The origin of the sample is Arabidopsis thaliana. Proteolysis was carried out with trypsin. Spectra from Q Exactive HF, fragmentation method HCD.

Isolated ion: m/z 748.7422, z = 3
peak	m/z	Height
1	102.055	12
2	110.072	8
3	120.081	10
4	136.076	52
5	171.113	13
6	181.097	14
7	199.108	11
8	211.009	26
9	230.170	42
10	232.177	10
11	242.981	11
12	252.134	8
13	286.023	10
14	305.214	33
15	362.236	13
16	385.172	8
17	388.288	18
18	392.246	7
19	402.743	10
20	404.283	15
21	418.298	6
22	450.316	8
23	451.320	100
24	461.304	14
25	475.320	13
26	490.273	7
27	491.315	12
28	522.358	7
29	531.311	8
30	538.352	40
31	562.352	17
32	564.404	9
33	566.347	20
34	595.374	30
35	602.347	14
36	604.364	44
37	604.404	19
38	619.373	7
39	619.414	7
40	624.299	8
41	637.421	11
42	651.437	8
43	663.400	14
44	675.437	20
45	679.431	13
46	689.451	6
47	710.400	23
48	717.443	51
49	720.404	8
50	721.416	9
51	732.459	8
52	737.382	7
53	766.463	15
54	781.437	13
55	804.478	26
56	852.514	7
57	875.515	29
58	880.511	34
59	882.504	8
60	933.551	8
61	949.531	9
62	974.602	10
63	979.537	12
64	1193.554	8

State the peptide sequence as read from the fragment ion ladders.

Converting the precursor at m/z 748.7422 (3+) to neutral mass gives 2243.205 Da.

y series from the C-terminal end, starting value H2O + H+ (19.018):
y1 451.320: +432.302 = K(+304.21)
y2 566.347: +115.027 = D
y3 679.431: +113.084 = L/I
y4 766.463: +87.032 = S
From: last y ion; to: whole peptide (MH+); difference: 1477.75 = a gap that this step does not resolve

From the N-terminus, the b series, with one proton (1.007) as its origin:
b1 392.246: +391.239 = S with the terminal +304.21
b2 491.315: +99.069 = V
b3 604.404: +113.089 = L/I
b4 675.437: +71.033 = A
b5 804.478: +129.041 = E
b6 875.515: +71.037 = A

Joining the ladders at b 875.515 and y 766.463: 603.24 = a gap that this step does not resolve

Putting the steps together: [TMTpro]-SVLAEA[gap 603.24]SLDK[TMTpro]. This is not a full sequence. L = Leu or Ile.

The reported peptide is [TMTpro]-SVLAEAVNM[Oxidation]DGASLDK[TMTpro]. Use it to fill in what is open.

Gap 603.24 -> VNM[Oxidation]DGA (603.232)
Its calculated mass is 2243.196 Da, and the precursor gives 2243.205.

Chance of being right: 0.99
Explained peaks:
y1 451.320
tag ion 305.214
b6 875.515
b5 804.478
b4 675.437
y2 566.347
b3 604.404
y4 766.463
y3 679.431
b2 491.315
E immonium 102.055
b1 392.246